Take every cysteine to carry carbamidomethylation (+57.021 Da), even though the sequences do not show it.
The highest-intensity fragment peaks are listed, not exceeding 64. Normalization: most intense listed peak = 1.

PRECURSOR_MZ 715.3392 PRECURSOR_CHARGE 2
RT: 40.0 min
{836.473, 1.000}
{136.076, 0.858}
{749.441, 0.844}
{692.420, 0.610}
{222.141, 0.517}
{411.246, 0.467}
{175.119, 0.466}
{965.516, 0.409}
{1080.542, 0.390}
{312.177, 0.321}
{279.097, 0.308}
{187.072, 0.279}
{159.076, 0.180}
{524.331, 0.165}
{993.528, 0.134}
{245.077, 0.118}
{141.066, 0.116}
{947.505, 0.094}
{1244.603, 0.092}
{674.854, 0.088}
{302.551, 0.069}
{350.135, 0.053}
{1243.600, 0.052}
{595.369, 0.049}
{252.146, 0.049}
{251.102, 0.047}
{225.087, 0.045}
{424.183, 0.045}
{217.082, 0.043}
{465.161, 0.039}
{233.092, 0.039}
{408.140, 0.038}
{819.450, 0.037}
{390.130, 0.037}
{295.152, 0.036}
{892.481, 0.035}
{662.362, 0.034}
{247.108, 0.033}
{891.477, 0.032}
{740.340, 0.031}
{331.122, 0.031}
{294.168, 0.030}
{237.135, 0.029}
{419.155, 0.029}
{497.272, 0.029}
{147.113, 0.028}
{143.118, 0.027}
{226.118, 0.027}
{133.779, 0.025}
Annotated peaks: 136.076 immonium Y | 159.076 a2 | 175.119 y1 | 187.072 b2 | 217.082 int(ES) | 226.118 int(GPA) | 237.135 int(VH) | 245.077 int(DE) | 251.102 int(YD-CO) | 279.097 int(YD) | 294.168 y2-H2O | 295.152 y2-NH3 | 312.177 y2 | 350.135 b3 | 390.130 int(EYD-H2O) | 408.140 int(EYD) | 411.246 y3 | 465.161 b4 | 524.331 y4 | 595.369 y5 | 692.420 y6 | 749.441 y7 | 819.450 y8-NH3 | 836.473 y8 | 947.505 y9-H2O | 965.516 y9 | 1080.542 y10 | 1243.600 y11
First choice: GEYDESGPAIVHR (confident)
Modifications: none
Formula: C61H92N18O22
Theoretical neutral mass: 1428.6634 Da
Matched intensity: 82%
Bond coverage: 11 of 12
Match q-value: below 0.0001
Protein match: Actin-101 family (KK1_017682, A0A151T7V4)
Organism: Cajanus cajan
Observed mass: 1428.664 Da
Residues the ladder does not order: G1-E2

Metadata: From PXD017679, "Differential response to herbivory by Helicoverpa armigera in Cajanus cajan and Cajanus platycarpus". The specimen is from Cajanus cajan. Proteolysis was carried out with trypsin. MS instrument: Q Exactive HF.